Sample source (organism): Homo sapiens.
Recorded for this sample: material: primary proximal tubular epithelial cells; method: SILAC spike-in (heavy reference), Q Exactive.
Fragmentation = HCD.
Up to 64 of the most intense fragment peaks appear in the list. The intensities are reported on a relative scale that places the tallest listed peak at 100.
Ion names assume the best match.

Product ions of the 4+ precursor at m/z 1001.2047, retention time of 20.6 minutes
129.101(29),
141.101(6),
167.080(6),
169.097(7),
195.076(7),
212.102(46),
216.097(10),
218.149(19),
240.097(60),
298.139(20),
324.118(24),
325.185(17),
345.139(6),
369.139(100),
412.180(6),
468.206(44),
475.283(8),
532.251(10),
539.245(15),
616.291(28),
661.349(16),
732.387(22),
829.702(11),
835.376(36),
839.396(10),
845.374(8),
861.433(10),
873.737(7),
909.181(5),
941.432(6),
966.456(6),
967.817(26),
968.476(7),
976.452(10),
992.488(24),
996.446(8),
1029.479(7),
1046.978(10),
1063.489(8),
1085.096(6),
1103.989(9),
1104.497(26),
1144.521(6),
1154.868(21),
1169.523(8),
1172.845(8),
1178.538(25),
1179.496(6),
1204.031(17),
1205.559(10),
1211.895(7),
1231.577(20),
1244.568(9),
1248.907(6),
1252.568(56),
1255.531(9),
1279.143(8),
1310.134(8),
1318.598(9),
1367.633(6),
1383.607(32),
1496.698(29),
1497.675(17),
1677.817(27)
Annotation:
y2 +AK: 218.149
y4 +KE: 475.283
y6 +GE: 661.349
y7 +A: 732.387
y8 +E: 861.433
y9 +D: 976.452
y10 +S: 1063.489
y10++: 532.251
y12 +PA: 1231.577
y12++: 616.291
y13 +S: 1318.598
y20++: 1046.978
y21++ +N: 1103.989
y23++ +AE: 1204.031
y24++ +P: 1252.568
y24+++: 835.376
y1-H2O: 129.101
internal PAE: 298.139
internal PAEN: 412.180
Peptide call: (ac)-QAEVANQETKEDLPAENGETKTEESPASDEAGEKEAK (0.90)
Theoretical neutral mass: 4000.8145 Da | Explained intensity: 31% | Cleavages seen: 13 of 36 | Measured neutral mass: 4000.790 Da